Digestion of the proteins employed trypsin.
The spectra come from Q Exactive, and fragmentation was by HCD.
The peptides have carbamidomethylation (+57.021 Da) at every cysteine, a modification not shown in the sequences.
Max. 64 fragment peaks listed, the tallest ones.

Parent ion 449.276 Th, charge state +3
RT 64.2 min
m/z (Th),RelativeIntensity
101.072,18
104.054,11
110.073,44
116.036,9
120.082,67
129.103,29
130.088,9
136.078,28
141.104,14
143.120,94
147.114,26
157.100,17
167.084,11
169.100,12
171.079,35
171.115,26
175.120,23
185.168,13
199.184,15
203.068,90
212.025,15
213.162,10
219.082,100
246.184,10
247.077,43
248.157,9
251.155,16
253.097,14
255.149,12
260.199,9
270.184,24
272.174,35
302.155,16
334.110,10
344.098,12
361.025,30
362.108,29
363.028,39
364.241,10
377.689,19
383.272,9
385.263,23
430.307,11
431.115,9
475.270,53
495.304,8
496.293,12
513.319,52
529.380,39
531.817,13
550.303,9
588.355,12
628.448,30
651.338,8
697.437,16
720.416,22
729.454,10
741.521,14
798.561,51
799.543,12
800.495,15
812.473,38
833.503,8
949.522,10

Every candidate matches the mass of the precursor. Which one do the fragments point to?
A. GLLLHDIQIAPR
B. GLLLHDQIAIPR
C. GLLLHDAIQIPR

Answer: C
Matched b and y ions by option: 9 for A, 10 for B and 13 for C.

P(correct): 99%
Ions assigned:
imm. Q: 101.072
imm. H: 110.073
a2: 143.120
b2: 171.115
y1: 175.120
y2-NH3: 255.149
y2: 272.174
int. LLH: 364.241
y3: 385.263
y8++: 475.270
y4-NH3: 496.293
y4: 513.319
y9++: 531.817
y10++: 588.355
y6: 697.437
b7: 720.416
y7: 812.473
b8: 833.503
y8: 949.522